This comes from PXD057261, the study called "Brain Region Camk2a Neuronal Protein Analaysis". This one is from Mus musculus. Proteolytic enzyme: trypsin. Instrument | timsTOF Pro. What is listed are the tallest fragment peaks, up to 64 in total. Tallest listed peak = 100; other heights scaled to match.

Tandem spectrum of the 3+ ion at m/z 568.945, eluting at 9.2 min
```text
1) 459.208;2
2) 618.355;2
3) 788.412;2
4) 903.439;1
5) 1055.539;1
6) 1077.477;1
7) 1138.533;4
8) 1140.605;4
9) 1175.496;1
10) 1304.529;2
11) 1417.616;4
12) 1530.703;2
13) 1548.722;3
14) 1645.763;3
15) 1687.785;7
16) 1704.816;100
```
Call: RSSGREEDEEELLR
Match confidence: 0.90
PTMs: none; Share of listed intensity explained: 84%; Bond coverage: 7 of 13; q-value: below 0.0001; Protein: Actin-binding LIM protein 1 (Ablim1, Q8K4G5); Residues: 669-682
Peak labels:
```text
1) 459.208;2 "b8²⁺"
2) 618.355;2 "n/a"
3) 788.412;2 "y6"
4) 903.439;1 "y7"
5) 1055.539;1 "n/a"
6) 1077.477;1 "n/a"
7) 1138.533;4 "n/a"
8) 1140.605;4 "n/a"
9) 1175.496;1 "b10"
10) 1304.529;2 "b11"
11) 1417.616;4 "b12"
12) 1530.703;2 "b13"
13) 1548.722;3 "y13"
14) 1645.763;3 "n/a"
15) 1687.785;7 "n/a"
16) 1704.816;100 "parent"
```